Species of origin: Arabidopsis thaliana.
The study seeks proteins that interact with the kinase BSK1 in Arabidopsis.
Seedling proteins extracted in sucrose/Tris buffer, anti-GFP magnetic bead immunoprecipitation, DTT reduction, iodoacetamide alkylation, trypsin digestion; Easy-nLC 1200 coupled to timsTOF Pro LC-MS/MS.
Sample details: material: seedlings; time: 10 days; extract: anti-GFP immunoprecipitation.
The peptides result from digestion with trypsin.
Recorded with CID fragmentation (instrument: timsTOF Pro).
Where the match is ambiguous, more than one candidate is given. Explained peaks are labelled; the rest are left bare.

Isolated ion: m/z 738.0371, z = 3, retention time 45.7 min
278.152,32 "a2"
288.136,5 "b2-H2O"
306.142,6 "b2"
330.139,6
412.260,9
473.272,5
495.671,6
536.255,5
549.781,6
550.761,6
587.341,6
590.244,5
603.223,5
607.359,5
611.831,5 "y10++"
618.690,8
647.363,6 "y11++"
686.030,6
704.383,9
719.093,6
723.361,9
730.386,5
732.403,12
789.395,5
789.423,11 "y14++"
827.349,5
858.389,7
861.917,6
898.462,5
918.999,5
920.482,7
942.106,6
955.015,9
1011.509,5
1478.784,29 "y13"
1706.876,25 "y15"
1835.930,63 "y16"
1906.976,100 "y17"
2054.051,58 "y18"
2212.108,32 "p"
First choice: (cam)-TFAEEVNAAFRDSAEKELK
Certainty: 35%